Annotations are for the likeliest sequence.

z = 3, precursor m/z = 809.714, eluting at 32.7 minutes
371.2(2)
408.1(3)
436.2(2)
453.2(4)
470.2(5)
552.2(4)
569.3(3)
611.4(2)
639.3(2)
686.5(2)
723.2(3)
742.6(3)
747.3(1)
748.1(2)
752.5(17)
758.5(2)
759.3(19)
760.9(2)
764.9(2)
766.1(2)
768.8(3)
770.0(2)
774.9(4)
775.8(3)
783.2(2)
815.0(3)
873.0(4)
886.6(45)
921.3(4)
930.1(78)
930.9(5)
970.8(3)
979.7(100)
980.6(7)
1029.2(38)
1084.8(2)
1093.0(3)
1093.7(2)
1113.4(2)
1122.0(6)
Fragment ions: 886.6 -> y16++ | 930.1 -> y17++ | 979.7 -> y18++ | 1029.2 -> y19++ | 1093.0 -> y20++ | 371.2 -> b4 | 470.2 -> b5 | 569.3 -> b6 | 453.2 -> b5-NH3 | 552.2 -> b6-NH3
Leading candidate: NAGQVVSPQS[Formyl]APAC[Carbamidomethyl]AENKNDVSR, less likely; NAGQVVSPQSAPAC[Carbamidomethyl]AENKNDVS[Formyl]R, less likely
Precursor neutral mass: 2426.120 Da

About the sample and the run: The study's record names Mus musculus and Rattus norvegicus. The peptides come from proteins digested with trypsin. Precursors were fragmented using CID. Fragment tolerance: 0.5 m/z.